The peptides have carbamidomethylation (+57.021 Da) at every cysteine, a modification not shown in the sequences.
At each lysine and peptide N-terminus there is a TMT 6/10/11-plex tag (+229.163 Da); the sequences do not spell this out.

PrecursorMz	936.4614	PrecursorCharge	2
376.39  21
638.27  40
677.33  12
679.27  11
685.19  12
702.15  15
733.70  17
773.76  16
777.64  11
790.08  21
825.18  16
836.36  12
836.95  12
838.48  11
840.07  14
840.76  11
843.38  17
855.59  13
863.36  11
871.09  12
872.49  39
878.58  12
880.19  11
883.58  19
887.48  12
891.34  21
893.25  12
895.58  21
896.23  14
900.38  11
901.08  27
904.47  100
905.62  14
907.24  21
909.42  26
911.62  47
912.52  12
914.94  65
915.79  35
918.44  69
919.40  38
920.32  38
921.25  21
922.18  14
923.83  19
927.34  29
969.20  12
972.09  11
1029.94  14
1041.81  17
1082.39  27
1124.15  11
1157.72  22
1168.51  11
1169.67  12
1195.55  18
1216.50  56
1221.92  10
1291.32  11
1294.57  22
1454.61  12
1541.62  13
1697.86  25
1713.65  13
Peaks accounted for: y6 (677.33); y7 +I (790.08); y11 (1291.32); y12 +Y (1454.61); y13 +S (1541.62); b4 (638.27); b7 +W[Oxidation]IE (1082.39); b8 +I (1195.55); b9 +V (1294.57); b13 (1697.86); precursor-18^2 (927.34)
Match: TSYGW[Oxidation]IEIVGCADR
Match confidence: 75%
Precursor neutral mass: 1870.908 Da

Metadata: Sample from Mus musculus. Sample conditions: strain: C57BL/6J background; material: hippocampus; time: postnatal day 20; extract: total proteome (phospho-enrichment flow-through), high-pH reversed-phase fraction; tmt mix: 5 control and 5 Ndr1/2 double knockout hippocampi; fraction: high-pH fraction 4. Digested with trypsin. Mass spectrometer: Orbitrap Eclipse. Fragmentation method: CID. Fragment tolerance: 0.5 m/z.